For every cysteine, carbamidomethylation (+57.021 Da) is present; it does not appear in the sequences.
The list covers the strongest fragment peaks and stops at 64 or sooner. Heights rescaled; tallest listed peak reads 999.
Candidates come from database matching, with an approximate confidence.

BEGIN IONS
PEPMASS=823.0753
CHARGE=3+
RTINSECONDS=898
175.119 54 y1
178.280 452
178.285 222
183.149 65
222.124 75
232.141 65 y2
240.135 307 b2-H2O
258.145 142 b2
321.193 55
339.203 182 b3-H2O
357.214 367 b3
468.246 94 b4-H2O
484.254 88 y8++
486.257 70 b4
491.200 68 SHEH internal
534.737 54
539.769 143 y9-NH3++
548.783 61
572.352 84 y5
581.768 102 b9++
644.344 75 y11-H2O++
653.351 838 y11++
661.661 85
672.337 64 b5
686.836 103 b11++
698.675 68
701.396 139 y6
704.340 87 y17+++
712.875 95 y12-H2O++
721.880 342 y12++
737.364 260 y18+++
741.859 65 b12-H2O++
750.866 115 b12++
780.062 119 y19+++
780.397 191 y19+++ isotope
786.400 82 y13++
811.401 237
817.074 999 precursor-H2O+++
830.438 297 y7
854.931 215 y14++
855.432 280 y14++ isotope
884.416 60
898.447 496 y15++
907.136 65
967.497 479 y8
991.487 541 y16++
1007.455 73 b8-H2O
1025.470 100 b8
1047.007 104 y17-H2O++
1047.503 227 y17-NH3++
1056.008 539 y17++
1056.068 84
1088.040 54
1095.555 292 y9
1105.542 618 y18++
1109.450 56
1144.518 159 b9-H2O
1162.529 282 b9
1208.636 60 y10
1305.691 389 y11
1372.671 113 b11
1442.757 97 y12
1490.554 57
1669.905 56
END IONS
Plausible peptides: {"EKVEWSHEHPIQHEENILGR": 0.99}
PTMs: none
Chemical formula: C108H163N33O34
Mass error: +0.0 ppm
Explained intensity: 86%
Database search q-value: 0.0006
Precursor neutral mass: 2466.204 Da

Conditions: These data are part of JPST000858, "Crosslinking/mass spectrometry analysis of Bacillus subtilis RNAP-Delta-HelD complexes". Conditions of this sample: organism: Bacillus subtilis; material: purified RNA polymerase complex; genotype: RNAP from helD and rpoE (delta) deletion strain; treatment: HelD added; extract: SEC-enriched crosslinked peptides; fraction: SEC fraction 5. Protease: trypsin. Spectra from Orbitrap Fusion Lumos.